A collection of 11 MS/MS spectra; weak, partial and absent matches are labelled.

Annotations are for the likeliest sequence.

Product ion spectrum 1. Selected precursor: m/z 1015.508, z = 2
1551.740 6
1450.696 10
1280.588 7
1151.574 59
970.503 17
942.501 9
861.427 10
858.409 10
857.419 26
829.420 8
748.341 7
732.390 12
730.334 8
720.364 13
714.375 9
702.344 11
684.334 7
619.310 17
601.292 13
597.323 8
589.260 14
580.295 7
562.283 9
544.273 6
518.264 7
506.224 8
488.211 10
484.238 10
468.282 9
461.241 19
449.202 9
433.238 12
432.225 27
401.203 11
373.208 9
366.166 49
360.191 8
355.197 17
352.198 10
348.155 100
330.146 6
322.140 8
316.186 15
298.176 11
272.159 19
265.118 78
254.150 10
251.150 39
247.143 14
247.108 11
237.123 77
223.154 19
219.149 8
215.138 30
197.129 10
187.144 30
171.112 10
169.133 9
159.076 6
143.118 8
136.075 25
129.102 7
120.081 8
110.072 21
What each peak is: 432.225 is y3, 1151.574 is y10, 265.118 is b2, 366.166 is b3, 580.295 is b5, 247.108 is b2-H2O, 348.155 is b3-H2O, 461.241 is b4-H2O, 562.283 is b5-H2O, 619.310 is b6-H2O, 732.390 is b7-H2O, 861.427 is b8-H2O, 237.123 is a2, 143.118 is int(GL-CO), 159.076 is int(TG), 171.112 is int(GL), 187.144 is int(TI-CO), 197.129 is int(TI-H2O), 215.138 is int(TI), 223.154 is int(IH-CO), 251.150 is int(IH), 254.150 is int(ITG-H2O), 272.159 is int(ITG), 298.176 is int(TIT-H2O), 316.186 is int(TIT), 352.198 is int(TIH), 373.208 is int(TITG), 401.203 is int(TGLE), 506.224 is int(PGTSY), 110.072 is imm H, 136.075 is imm Y
Top hit: TYTITGLEPGTSYTIHIY
Confidence in the match: 0.90
Mods: none; Matched intensity: 70%; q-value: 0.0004; Neutral mass: 2029.001 Da

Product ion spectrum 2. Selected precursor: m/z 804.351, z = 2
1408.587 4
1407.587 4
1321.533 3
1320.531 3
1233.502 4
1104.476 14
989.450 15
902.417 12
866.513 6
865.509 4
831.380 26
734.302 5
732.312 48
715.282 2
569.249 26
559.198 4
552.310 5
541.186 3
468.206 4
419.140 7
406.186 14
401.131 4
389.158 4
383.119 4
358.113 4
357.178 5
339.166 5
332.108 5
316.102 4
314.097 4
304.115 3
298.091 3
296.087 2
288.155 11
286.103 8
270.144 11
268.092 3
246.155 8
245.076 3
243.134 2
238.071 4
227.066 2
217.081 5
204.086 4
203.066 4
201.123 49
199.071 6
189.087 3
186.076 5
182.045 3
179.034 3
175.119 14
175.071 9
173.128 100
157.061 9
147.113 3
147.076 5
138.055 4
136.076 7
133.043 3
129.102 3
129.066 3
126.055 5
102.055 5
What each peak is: 175.119 is y1, 246.155 is y2, 406.186 is y3, 569.249 is y4, 732.312 is y5, 831.380 is y6, 902.417 is y7, 989.450 is y8, 1104.476 is y9, 1407.587 is y12, 201.123 is b2, 288.155 is b3, 389.158 is y3-NH3, 715.282 is y5-NH3, 270.144 is b3-H2O, 357.178 is b4-H2O, 173.128 is a2, 147.076 is int(SS-CO), 157.061 is int(SS-H2O), 175.071 is int(SS), 189.087 is int(SE-CO), 199.071 is int(SE-H2O), 203.066 is int(DS), 217.081 is int(SE), 227.066 is int(ED-H2O), 245.076 is int(ED), 286.103 is int(SSE-H2O), 304.115 is int(SSE), 314.097 is int(SED-H2O), 332.108 is int(SED), 419.140 is int(SSED), 102.055 is imm E, 133.043 is imm C(cam), 136.076 is imm Y, 1408.587 is y12 13C
Top hit: SLSSEDSAVYYC(+57.02)AR
Confidence in the match: 0.75
Neutral mass: 1606.687 Da

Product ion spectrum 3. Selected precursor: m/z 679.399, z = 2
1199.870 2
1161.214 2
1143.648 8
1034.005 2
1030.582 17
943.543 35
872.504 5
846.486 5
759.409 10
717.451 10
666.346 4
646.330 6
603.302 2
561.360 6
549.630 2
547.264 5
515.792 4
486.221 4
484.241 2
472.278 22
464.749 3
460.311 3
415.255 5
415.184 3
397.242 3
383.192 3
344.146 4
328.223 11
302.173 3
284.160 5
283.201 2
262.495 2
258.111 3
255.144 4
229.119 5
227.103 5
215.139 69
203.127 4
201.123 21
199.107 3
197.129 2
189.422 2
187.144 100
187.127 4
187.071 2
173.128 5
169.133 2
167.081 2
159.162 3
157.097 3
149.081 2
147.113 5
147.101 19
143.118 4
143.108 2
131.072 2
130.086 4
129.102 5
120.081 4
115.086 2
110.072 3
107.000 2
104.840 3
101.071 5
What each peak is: 147.113 is y1, 846.486 is y8, 943.543 is y9, 472.278 is y9++, 1030.582 is y10, 515.792 is y10++, 1143.648 is y11, 215.139 is b2, 328.223 is b3, 415.255 is b4, 129.102 is y1-H2O, 130.086 is y1-NH3, 197.129 is b2-H2O, 397.242 is b4-H2O, 187.144 is a2, 173.128 is int(IS-CO), 187.071 is int(GE), 201.123 is int(IS), 284.160 is int(TIS-H2O), 302.173 is int(TIS)
Top hit: LTISPSLLGELSK
Confidence in the match: 0.75
Neutral mass: 1356.783 Da

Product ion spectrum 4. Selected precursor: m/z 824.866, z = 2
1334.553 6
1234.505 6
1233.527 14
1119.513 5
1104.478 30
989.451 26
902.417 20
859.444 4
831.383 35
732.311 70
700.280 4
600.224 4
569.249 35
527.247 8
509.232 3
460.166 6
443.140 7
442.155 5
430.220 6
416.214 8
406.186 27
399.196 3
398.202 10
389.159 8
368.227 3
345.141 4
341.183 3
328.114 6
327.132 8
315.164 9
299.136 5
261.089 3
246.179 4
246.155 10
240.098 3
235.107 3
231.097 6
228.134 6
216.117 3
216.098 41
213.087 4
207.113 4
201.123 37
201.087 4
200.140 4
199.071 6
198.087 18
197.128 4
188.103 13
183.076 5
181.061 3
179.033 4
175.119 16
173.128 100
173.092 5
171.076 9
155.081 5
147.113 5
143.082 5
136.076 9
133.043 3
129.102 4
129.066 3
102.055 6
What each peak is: 175.119 is y1, 246.155 is y2, 406.186 is y3, 569.249 is y4, 732.311 is y5, 831.383 is y6, 902.417 is y7, 989.451 is y8, 1104.478 is y9, 1233.527 is y10, 201.123 is b2, 315.164 is b3, 416.214 is b4, 389.159 is y3-NH3, 398.202 is b4-H2O, 527.247 is b5-H2O, 173.128 is a2, 188.103 is int(NT-CO), 198.087 is int(NT-H2O), 200.140 is int(LN-CO), 213.087 is int(TE-H2O), 216.098 is int(NT), 228.134 is int(LN), 231.097 is int(TE), 327.132 is int(YY), 345.141 is int(NTE), 460.166 is int(NTED), 102.055 is imm E, 133.043 is imm C(cam), 136.076 is imm Y
Top hit: SLNTEDSAVYYC(+57.02)AR
Confidence in the match: 0.75
Neutral mass: 1647.717 Da

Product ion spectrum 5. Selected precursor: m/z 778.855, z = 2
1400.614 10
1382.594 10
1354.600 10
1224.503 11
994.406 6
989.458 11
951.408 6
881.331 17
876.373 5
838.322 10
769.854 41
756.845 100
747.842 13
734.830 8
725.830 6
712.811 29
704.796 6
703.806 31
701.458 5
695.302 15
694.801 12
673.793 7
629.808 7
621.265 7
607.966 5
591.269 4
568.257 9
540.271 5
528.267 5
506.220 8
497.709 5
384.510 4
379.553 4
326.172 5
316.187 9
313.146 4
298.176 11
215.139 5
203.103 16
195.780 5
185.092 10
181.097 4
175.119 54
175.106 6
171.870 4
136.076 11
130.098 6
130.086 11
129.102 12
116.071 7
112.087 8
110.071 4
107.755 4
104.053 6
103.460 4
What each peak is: 175.119 is y1, 591.269 is y7, 876.373 is y12, 989.458 is y13, 621.265 is y15++, 1354.600 is y16, 203.103 is b2, 316.187 is b3, 568.257 is b5, 1382.594 is b17, 1224.503 is y15-NH3, 185.092 is b2-H2O, 298.176 is b3-H2O, 175.106 is a2, 769.854 is p-H2O++, 104.053 is imm M, 112.087 is imm R-NH3
Top hit: TTITELGGGGGGGGGGMR with a sodium ion in place of a proton (+21.982 Da) (unlocalised)
Confidence in the match: 0.40
Neutral mass: 1555.695 Da

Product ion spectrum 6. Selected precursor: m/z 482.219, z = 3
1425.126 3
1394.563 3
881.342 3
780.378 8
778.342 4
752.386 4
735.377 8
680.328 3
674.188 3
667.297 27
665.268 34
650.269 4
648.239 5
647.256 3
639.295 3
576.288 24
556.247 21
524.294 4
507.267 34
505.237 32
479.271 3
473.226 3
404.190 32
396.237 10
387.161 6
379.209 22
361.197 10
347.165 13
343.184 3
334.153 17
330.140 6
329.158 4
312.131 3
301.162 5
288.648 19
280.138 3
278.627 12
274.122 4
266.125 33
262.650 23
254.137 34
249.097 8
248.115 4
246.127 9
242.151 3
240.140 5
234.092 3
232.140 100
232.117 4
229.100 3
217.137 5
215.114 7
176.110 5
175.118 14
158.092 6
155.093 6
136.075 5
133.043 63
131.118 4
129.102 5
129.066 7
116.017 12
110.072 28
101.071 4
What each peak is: 175.118 is y1, 232.140 is y2, 347.165 is y3, 404.190 is y4, 505.237 is y5, 665.268 is y6, 266.125 is b2, 379.209 is b3, 507.267 is b4, 254.137 is b4++, 667.297 is b5, 334.153 is b5++, 780.378 is b6, 158.092 is y1-NH3, 215.114 is y2-NH3, 329.158 is y3-H2O, 330.140 is y3-NH3, 387.161 is y4-NH3, 647.256 is y6-H2O, 648.239 is y6-NH3, 248.115 is b2-H2O, 249.097 is b2-NH3, 361.197 is b3-H2O, 650.269 is b5-NH3, 479.271 is a4, 752.386 is a6, 242.151 is int(QL), 246.127 is int(C(+57.02)L-CO), 274.122 is int(C(+57.02)L), 101.071 is imm Q, 110.072 is imm H, 133.043 is imm C(cam)
Top hit: HQLQC(+57.02)LC(+57.02)TGN(+0.98)GR
Confidence in the match: 0.99
Mods: carbamidomethylation on C5, carbamidomethylation on C7 and deamidation on N10; Matched intensity: 72%; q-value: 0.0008; Neutral mass: 1443.635 Da

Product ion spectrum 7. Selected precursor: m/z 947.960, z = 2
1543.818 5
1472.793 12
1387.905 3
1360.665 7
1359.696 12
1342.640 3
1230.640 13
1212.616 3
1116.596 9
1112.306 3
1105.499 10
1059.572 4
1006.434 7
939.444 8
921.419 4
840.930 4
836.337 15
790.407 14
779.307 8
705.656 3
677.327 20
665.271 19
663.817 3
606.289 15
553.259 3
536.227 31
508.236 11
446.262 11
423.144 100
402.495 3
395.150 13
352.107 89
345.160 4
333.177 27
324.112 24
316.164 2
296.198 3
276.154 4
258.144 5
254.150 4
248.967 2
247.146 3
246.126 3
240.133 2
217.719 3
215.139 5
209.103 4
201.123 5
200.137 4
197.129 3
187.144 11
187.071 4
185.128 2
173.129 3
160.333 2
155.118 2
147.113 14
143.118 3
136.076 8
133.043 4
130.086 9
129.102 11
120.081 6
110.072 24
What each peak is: 147.113 is y1, 276.154 is y2, 333.177 is y3, 446.262 is y4, 606.289 is y5, 677.327 is y6, 790.407 is y7, 1059.572 is y10, 1116.596 is y11, 1230.640 is y12, 1359.696 is y13, 1472.793 is y14, 1543.818 is y15, 840.930 is y16++, 352.107 is b3, 423.144 is b4, 536.227 is b5, 665.271 is b6, 779.307 is b7, 836.337 is b8, 1006.434 is b10, 1105.499 is b11, 553.259 is b11++, 129.102 is y1-H2O, 130.086 is y1-NH3, 258.144 is y2-H2O, 1342.640 is y13-NH3, 324.112 is a3, 395.150 is a4, 508.236 is a5, 939.444 is p-NH3++, 185.128 is int(AL), 187.071 is int(GE), 209.103 is int(AH), 345.160 is int(IAC(+57.02)), 110.072 is imm H, 133.043 is imm C(cam)
Top hit: C(+39.99)AHALENGLGVIAC(+57.02)IGEK
Confidence in the match: 0.75
Neutral mass: 1893.905 Da

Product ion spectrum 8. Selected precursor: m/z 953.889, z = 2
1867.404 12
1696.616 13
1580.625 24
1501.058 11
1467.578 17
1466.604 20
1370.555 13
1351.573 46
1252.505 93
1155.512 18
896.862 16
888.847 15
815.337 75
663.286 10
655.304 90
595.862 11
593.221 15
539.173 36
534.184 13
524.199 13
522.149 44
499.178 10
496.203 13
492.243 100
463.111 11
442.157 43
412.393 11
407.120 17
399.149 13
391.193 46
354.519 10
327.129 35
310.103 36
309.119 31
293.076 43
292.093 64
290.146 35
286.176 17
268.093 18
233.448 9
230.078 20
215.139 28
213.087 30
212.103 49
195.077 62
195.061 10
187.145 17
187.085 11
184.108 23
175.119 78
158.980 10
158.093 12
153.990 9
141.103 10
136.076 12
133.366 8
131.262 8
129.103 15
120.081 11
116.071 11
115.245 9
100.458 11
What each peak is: 175.119 is y1, 290.146 is y2, 391.193 is y3, 492.243 is y4, 655.304 is y5, 815.337 is y6, 1252.505 is y10, 1351.573 is y11, 1466.604 is y12, 896.862 is y15++, 212.103 is b2, 327.129 is b3, 158.093 is y1-NH3, 195.077 is b2-NH3, 309.119 is b3-H2O, 310.103 is b3-NH3, 539.173 is b5-NH3, 184.108 is a2, 213.087 is int(PD), 230.078 is int(DN), 442.157 is int(PDND), 136.076 is imm Y
Top hit: NPDNDVN(-17.03)GPWC(+57.02)YTTDR
Confidence in the match: 0.70
Neutral mass: 1905.763 Da

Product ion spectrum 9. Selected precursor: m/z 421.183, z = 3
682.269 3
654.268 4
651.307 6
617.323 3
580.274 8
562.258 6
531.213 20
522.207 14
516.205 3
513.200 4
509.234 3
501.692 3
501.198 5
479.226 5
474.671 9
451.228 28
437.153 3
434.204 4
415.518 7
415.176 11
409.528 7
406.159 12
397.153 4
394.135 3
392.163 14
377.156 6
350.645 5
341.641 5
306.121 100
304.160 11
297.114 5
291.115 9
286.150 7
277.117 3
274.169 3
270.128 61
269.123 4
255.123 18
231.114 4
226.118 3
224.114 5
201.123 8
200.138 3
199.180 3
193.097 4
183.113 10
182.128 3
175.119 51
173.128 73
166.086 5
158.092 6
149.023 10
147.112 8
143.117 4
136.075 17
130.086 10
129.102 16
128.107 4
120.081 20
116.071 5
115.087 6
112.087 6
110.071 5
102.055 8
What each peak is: 175.119 is y1, 304.160 is y2, 451.228 is y3, 226.118 is y3++, 580.274 is y4, 651.307 is y5, 474.671 is y8++, 531.213 is y9++, 201.123 is b2, 682.269 is b7, 158.092 is y1-NH3, 286.150 is y2-H2O, 434.204 is y3-NH3, 562.258 is y4-H2O, 394.135 is y6-NH3++, 437.153 is y7-H2O++, 522.207 is y9-H2O++, 183.113 is b2-H2O, 173.128 is a2, 415.176 is p-H2O+++, 277.117 is int(EF), 406.159 is int(EFE), 102.055 is imm E, 112.087 is imm R-NH3, 120.081 is imm F
Top hit: SLLGSDAEFER with a calcium ion in place of two protons (+37.947 Da); the site is not settled
Confidence in the match: 0.90
Taxon: Salmo salar; Neutral mass: 1260.527 Da

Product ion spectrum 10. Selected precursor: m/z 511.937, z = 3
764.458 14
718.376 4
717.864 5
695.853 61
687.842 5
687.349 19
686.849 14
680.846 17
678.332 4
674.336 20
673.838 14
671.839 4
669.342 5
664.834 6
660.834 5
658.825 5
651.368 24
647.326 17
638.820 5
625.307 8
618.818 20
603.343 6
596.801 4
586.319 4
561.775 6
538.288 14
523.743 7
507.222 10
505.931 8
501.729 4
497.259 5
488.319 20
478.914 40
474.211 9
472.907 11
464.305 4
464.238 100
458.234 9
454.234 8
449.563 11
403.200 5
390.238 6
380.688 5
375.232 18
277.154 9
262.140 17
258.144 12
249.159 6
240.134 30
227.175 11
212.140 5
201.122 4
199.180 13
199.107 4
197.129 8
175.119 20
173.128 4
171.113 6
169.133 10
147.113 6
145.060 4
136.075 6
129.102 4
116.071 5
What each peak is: 175.119 is y1, 375.232 is y3, 488.319 is y4, 618.818 is y11++, 669.342 is y12++, 717.864 is y13++, 478.914 is y13+++, 197.129 is b2, 561.775 is y10-NH3++, 660.834 is y12-NH3++, 169.133 is a2, 505.931 is p-H2O+++
Top hit: VPTPNVSVVDLTVR with a calcium ion in place of two protons (+37.947 Da) (unlocalised)
Confidence in the match: 0.40
Neutral mass: 1532.789 Da

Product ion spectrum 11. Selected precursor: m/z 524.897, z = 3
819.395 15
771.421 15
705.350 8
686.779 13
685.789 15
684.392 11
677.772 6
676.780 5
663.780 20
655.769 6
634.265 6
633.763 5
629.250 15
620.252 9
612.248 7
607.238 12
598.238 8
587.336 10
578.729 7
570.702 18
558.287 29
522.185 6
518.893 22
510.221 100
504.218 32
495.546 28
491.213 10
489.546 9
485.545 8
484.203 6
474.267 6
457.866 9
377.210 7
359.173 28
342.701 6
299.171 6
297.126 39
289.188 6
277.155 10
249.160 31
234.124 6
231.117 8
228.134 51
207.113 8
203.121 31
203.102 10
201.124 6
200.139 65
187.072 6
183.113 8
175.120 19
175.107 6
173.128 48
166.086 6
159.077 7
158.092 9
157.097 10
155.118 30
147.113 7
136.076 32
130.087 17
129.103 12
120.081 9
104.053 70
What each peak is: 175.120 is y1, 578.729 is y14++, 629.250 is y15++, 685.789 is y16++, 491.213 is y17+++, 203.102 is b2, 158.092 is y1-NH3, 620.252 is y15-H2O++, 676.780 is y16-H2O++, 175.107 is a2, 518.893 is p-H2O+++, 104.053 is imm M
Top hit: TTITELGGGGGGGGGGMR + a calcium ion in place of two protons (+37.947 Da) (site open)
Confidence in the match: 0.35
Neutral mass: 1571.669 Da

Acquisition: The sample was prepared from Salmo salar. Serum diluted in Tris/SDS buffer, reduced with DTT, FASP clean-up, iodoacetamide alkylation, trypsin digestion, C18 StageTip desalting; 60 min C18 nanoLC gradient, Q Exactive data-dependent top-12 HCD, label-free. Digestion of the proteins employed trypsin. The mass spectrometer used was Q Exactive, with HCD as the fragmentation method.